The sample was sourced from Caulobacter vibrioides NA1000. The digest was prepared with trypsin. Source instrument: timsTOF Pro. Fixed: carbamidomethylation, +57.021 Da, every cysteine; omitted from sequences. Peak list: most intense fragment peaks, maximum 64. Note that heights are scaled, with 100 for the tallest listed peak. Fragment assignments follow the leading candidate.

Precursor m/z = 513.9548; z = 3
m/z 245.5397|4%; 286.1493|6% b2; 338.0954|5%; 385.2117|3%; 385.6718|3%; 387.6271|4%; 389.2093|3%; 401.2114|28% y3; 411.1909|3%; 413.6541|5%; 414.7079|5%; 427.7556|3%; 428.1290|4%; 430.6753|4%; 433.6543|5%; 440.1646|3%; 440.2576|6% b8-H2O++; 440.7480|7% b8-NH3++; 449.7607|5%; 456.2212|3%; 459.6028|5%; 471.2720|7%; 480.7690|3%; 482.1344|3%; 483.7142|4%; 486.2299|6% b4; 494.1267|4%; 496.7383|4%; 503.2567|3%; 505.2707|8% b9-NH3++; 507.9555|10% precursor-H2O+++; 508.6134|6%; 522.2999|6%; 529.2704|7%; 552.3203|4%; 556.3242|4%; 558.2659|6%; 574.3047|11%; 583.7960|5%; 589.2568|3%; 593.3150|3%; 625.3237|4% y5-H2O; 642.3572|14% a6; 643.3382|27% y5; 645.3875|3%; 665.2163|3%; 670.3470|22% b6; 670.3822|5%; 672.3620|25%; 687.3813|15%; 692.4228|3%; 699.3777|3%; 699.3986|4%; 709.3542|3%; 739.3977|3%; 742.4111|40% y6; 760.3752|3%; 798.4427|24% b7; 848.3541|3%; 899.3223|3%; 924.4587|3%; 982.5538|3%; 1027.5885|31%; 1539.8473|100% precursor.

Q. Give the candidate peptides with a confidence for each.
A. ERAEALKVEIPER (98%)

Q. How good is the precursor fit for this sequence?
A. Since the calculated m/z is 513.9545, the error works out to +0.6 ppm.